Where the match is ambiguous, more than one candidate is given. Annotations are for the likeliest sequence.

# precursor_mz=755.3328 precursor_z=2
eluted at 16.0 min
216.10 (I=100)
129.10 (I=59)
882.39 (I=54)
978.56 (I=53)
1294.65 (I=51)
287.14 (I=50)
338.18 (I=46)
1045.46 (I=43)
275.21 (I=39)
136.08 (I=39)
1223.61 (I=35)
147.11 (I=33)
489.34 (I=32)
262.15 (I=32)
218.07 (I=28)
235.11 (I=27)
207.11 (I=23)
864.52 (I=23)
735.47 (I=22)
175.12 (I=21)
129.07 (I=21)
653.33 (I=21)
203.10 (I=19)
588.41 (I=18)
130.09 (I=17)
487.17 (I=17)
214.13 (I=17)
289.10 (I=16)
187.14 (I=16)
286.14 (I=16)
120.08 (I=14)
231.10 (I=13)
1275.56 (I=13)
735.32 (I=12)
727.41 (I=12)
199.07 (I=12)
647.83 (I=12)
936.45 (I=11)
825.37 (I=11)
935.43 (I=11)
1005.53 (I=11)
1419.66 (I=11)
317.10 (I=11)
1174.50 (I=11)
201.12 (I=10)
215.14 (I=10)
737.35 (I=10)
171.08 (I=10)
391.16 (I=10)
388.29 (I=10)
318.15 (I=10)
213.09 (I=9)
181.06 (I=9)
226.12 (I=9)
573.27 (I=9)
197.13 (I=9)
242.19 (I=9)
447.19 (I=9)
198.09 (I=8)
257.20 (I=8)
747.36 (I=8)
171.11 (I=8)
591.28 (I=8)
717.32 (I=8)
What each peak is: [(175.12, "y1 +R"), (338.18, "y2 +Y"), (653.33, "y5 +SLD"), (825.37, "y7 +GD"), (882.39, "y8 +G"), (1045.46, "y9 +Y"), (1174.50, "y10 +E"), (1275.56, "y11 +T"), (235.11, "b2 +YA"), (318.15, "b3-H2O"), (447.19, "b4-H2O"), (207.11, "a2"), (136.08, "imm. Y")]
Candidate: YATEYGGDSLDYR (confidence 99%)
Chemical formula: C66H92N16O25 | Calculated monoisotopic mass: 1508.6420 Da | Error: +6.0 ppm | Explained intensity: 25% | Bonds covered: 8 of 12 | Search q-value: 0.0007

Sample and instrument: Digestion enzyme: trypsin. The fragmentation method was HCD, and the measurements were made on Q Exactive HF.